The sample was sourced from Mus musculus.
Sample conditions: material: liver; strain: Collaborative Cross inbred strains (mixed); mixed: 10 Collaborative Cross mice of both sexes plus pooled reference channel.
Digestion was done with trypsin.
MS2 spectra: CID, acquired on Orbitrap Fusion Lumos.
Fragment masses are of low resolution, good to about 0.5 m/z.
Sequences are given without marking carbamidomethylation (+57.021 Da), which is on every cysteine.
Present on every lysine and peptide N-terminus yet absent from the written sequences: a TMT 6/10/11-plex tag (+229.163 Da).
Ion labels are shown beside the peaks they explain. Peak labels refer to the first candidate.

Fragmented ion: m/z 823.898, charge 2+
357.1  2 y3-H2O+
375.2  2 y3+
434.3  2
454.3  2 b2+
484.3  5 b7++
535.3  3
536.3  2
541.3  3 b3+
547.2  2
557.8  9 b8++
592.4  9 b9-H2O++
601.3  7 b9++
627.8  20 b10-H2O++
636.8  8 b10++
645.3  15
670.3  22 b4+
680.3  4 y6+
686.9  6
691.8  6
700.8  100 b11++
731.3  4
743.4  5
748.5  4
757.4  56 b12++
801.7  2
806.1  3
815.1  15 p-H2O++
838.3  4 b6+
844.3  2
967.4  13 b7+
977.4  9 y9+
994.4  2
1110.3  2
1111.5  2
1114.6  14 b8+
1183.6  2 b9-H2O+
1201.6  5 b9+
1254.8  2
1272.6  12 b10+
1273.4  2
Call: SHSEPAEFSAQLD
Match confidence: 0.99
Lower-ranked matches: none close
Modified residues: only the fixed ones; Chemical formula: C68[13C]4H108N17[15N]O26; Calculated mass: 1645.7787 Da; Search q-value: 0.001; From protein: 3-mercaptopyruvate sulfurtransferase (Mpst, Q99J99); Order taken from the database: S1-H2, P5-A6